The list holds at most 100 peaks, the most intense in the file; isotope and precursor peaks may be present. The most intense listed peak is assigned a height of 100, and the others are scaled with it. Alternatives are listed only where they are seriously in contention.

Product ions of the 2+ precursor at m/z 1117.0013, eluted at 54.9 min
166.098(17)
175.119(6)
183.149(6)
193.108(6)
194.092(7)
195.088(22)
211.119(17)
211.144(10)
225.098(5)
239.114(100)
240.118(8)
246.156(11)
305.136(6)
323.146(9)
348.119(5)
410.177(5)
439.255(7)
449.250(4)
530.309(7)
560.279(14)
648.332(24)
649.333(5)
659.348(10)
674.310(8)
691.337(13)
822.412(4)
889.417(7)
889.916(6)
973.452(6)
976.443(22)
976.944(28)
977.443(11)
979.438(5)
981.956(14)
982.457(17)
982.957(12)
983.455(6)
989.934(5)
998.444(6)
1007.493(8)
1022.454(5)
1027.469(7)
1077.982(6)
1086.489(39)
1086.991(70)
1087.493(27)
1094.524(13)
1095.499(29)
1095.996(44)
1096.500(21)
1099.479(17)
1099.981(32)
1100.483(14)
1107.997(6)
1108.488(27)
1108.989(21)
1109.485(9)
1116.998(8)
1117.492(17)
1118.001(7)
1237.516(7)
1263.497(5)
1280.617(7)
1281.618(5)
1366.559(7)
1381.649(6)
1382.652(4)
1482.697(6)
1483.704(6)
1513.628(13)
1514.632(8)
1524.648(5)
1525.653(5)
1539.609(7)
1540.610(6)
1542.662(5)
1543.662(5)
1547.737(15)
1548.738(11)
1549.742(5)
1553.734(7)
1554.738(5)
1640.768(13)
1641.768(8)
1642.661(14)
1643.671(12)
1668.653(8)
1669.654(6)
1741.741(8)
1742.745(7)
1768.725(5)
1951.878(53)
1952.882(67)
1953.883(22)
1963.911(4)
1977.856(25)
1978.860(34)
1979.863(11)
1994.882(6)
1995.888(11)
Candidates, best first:
  HTPLVEFEEEESDK[Carbamyl]RESE [good, 85%]
Chemical formula: C93H141N25O39
Bonds covered: 3 of 17
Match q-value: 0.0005
Observed mass: 2231.988 Da
Marked peaks: 691.337 y5, 1994.882 y16, 239.114 b2, 449.250 b4, 1542.662 b13, 674.310 y5-NH3, 1263.497 y10-NH3, 1539.609 y12-NH3, 1668.653 y13-NH3, 1977.856 y16-NH3, 530.309 b5-H2O, 659.348 b6-H2O, 1524.648 b13-H2O, 211.119 a2, 1107.997 precursor-H2O 2+, 1108.488 precursor-NH3 2+, 1116.998 precursor 2+, 439.255 internal PLVE, 240.118 b2 isotope, 1108.989 precursor-NH3 2+ isotope, 1109.485 precursor-NH3 2+ 2nd isotope, 1117.492 precursor 2+ isotope, 1118.001 precursor 2+ 2nd isotope, 1525.653 b13-H2O isotope, 1540.610 y12-NH3 isotope, 1543.662 b13 isotope, 1669.654 y13-NH3 isotope, 1978.860 y16-NH3 isotope, 1979.863 y16-NH3 2nd isotope, 1995.888 y16 isotope

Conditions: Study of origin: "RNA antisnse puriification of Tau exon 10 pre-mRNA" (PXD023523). The biological material was derived from Homo sapiens. Conditions of this sample: strain: SH-SY5Y; material: cells; genotype: stably expressing Tau minigene; treatment: GAPDH mRNA probe pull-down (control); extract: RNA antisense purification after UV crosslinking. Digest: trypsin. For these measurements the instrument was Q Exactive HF and fragmentation was done by HCD.